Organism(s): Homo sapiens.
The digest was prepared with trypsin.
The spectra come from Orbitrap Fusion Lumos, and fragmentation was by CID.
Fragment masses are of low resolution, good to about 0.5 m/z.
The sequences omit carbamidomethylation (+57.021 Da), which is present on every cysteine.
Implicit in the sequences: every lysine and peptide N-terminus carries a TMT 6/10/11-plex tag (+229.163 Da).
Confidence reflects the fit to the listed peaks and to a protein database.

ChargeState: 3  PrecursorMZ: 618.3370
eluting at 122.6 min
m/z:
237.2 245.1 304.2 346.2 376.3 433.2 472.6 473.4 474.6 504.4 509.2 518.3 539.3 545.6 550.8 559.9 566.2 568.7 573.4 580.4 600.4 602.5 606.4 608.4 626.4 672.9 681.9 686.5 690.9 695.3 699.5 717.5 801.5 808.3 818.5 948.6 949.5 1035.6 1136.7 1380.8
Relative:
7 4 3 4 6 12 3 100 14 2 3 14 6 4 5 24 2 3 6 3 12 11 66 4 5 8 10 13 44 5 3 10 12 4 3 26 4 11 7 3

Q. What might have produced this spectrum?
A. TEIIDFSTDEPK (almost certain, 99%)

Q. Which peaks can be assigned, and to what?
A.
237.2  y2^2
376.3  y1
473.4  y2
509.2  b7-H2O^2
518.3  b7^2 or y7-NH3^2
559.9  b8-H2O^2
573.4  b3
602.5  y3
626.4  b9^2
681.9  b10-H2O^2
686.5  b4
690.9  b10^2
699.5  y4-H2O
717.5  y4
801.5  b5
818.5  y5
948.6  b6
949.5  b6 iso1
1035.6  b7
1136.7  b8
1380.8  b10

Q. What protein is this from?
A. Protein FAM204A (FAM204A, Q9H8W3), residues 44 to 55.

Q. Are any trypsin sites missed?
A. Zero.

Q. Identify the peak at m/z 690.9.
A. The m/z 690.9 peak is b10^2, meaning the first 10 residues (TEIIDFSTDE), charge 2+.

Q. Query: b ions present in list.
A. b3, b4, b5, b6, b7, b8, b9 and b10.